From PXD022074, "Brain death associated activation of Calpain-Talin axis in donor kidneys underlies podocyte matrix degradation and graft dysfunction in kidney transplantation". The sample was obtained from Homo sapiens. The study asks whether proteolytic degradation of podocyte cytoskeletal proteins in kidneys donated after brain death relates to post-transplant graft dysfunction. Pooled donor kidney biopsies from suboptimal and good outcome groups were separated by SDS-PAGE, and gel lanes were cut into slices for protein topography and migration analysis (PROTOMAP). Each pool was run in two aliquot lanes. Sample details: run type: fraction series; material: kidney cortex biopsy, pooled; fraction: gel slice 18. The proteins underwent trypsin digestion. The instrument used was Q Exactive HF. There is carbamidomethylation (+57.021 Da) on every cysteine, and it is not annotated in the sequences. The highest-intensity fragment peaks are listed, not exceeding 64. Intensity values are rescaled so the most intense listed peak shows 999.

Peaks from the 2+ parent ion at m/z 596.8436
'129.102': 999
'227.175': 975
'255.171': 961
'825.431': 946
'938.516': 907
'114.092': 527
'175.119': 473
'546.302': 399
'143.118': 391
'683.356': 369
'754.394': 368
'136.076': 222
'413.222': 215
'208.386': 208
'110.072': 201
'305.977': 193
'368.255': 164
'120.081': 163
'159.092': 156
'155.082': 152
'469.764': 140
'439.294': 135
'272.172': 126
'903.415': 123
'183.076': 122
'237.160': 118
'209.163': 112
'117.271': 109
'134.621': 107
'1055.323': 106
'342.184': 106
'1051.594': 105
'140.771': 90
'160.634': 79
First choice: (+42.01)-VLIAAHGNSLR - 85%; or none of these - 15%
Mods: acetylation on the N-terminus | Formula: C52H89N17O15 | Theoretical neutral mass: 1191.6724 Da | Bonds covered: 7 of 10 | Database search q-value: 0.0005 | Observed mass: 1191.673 Da
What each peak is:
* 175.119 = y1
* 546.302 = y5
* 683.356 = y6
* 342.184 = y6++
* 754.394 = y7
* 825.431 = y8
* 413.222 = y8++
* 938.516 = y9
* 469.764 = y9++
* 1051.594 = y10
* 255.171 = b2
* 368.255 = b3
* 439.294 = b4
* 237.160 = b2-H2O
* 114.092 = a1
* 227.175 = a2
* 110.072 = imm(H)